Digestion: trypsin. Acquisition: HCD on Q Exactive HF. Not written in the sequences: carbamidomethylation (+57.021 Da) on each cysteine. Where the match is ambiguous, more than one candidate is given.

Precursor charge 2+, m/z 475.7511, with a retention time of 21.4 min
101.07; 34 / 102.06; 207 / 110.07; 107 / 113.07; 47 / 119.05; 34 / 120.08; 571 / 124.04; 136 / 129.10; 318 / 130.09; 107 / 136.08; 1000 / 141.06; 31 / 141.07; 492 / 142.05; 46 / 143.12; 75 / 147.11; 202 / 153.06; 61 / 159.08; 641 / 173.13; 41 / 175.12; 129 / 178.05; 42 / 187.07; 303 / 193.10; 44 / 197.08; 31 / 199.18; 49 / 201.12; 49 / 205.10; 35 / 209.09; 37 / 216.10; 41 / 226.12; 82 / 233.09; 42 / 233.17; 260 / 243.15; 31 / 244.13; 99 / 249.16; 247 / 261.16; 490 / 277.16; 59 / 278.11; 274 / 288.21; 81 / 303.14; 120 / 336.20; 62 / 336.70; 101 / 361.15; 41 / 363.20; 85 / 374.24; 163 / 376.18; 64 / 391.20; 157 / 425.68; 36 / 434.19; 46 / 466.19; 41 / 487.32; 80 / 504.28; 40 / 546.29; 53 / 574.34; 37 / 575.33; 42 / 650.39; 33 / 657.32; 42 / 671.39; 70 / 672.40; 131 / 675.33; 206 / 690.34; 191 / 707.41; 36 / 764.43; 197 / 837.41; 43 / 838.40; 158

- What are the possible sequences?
  GEGGYLINK, very strong

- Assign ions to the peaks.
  {"imm. E": 102.06, "y1-H2O": 129.10, "y1-NH3": 130.09, "imm. Y": 136.08, "y1": 147.11, "a2": 159.08, "b2": 187.07, "a3": 216.10, "y2-H2O": 243.15, "y2-NH3": 244.13, "internal YL-CO": 249.16, "y2": 261.16, "internal YL": 277.16, "internal GGY": 278.11, "y3": 374.24, "internal GGYL": 391.20, "y4": 487.32, "internal YLIN": 504.28, "y5": 650.39, "b7": 690.34, "y6": 707.41, "y7": 764.43}

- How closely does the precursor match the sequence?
  With a calculated m/z of 475.7507, the error comes to +0.8 ppm.

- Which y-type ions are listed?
  y1, y2, y3, y4, y5, y6 and y7.